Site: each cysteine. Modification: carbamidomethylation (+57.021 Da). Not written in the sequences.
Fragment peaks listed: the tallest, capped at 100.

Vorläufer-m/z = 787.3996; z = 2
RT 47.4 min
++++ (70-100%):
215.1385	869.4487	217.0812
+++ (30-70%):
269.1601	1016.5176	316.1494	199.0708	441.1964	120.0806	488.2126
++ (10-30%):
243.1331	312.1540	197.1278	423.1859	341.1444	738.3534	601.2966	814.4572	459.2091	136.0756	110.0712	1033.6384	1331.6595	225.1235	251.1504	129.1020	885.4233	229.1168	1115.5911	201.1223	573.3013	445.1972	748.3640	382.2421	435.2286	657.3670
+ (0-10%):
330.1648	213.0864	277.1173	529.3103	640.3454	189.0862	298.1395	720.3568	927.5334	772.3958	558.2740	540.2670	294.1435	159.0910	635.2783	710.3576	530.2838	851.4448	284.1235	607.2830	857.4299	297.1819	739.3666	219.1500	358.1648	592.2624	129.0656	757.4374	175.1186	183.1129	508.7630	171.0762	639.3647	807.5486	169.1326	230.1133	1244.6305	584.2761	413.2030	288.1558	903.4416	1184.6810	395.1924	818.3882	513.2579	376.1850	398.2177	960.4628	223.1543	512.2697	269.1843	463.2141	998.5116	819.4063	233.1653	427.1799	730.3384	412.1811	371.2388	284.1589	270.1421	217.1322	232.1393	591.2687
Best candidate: EISEVFPDQFIHL
Estimated confidence: 99%
Formula: C74H108N16O22 | Mass error: +1.4 ppm | Share of listed intensity explained: 73% | Protein's organism: Homo sapiens | Measured neutral mass: 1572.785 Da
Annotation: imm(H) 110.0712, imm(F) 120.0806, internal IS-H2O 183.1129, internal SE-CO 189.0862, internal SE-H2O 199.0708, internal IS 201.1223, internal PD 213.0864, a2 215.1385, internal SE 217.0812, b2-H2O 225.1235, internal EV 229.1168, b2 243.1331, y2-H2O 251.1504, y2 269.1601, internal SEV-H2O 298.1395, b3-H2O 312.1540, internal SEV 316.1494, b3 330.1648, internal PDQ 341.1444, internal EVF 376.1850, y3 382.2421, internal FIH 398.2177, y7²⁺ 435.2286, b4-H2O 441.1964, b4 459.2091, internal SEVF 463.2141, internal FPDQ 488.2126, y8²⁺ 508.7630, y4 529.3103, a5 530.2838, b5-H2O 540.2670, b5 558.2740, internal PDQFI 601.2966, y5-NH3 640.3454, y5 657.3670, internal PDQFIH 738.3534, y6 772.3958, y7-H2O 851.4448, y7 869.4487, y8-H2O 998.5116, y8 1016.5176, y9 1115.5911, y10 1244.6305, y11 1331.6595

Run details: Origin (species): Homo sapiens. Sample conditions: material: urine; clinical group: healthy; extract: protein fraction (ultrafiltration retentate, digested); fraction: fraction 3-5; method: LC-MS/MS, Q Exactive. The method of fragmentation was HCD.